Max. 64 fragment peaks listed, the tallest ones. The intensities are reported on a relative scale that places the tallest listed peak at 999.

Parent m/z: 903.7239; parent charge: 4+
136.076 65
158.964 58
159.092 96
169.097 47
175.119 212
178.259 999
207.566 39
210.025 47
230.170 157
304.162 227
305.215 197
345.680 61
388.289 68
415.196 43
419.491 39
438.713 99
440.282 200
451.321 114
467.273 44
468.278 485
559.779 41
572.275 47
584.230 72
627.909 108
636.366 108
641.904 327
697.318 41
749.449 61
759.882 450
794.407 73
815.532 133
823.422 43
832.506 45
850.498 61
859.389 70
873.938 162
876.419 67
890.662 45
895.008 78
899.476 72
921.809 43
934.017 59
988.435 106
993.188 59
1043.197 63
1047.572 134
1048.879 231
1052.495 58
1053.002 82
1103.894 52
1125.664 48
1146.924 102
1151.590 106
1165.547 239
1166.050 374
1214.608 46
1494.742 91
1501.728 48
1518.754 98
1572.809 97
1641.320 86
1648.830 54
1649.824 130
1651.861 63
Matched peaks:
* 175.119 = y1 +R
* 304.162 = y2 +E
* 345.680 = y5++ +TRE
* 876.419 = y7 +GE
* 438.713 = y7++
* 559.779 = y9++ +LE
* 1518.754 = y12 +WTL
* 759.882 = y12++
* 873.938 = y14++ +ID
* 1052.495 = y17++ +NQD
* 1165.547 = y19++ +PE
* 1572.809 = y24++
* 1048.879 = y24+++
* 468.278 = b1 +(+304.21)-Y
* 636.366 = b3 +PA
* 749.449 = b4 +L
* 850.498 = b5 +T
* 641.904 = b6++ +K(+304.21)
* 1047.572 = b13++
* 415.196 = y3-H2O
* 572.275 = y4-NH3
* 859.389 = y7-NH3
* 988.435 = y8-NH3
* 1214.608 = y10-NH3
* 1501.728 = y12-NH3
* 440.282 = a1
* 899.476 = precursor-NH3++++
* 169.097 = int. PA
* 584.230 = int. PENQD
* 697.318 = int. PENQDI
* 815.532 = int. PALTK(+304.21)
* 136.076 = imm(Y)
* 159.092 = imm(W)
* 305.215 = tag ion
* 1053.002 = y17++ isotope
* 1166.050 = y19++ isotope
Putative peptide: (+304.21)-YPALTK(+304.21)PENQDIDWTLLEGETREER 99%
Molecular formula: C147[13C]14H253N37[15N]4O52; Matched intensity: 63%; Source protein: Plastin-3 (Pls3, Q99K51); Location: 377-401; Precursor neutral mass: 3610.866 Da

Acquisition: The sample was taken from Mus musculus. The sample: material: heart. Cleavage enzyme: trypsin. Instrument: Orbitrap Fusion Lumos, HCD.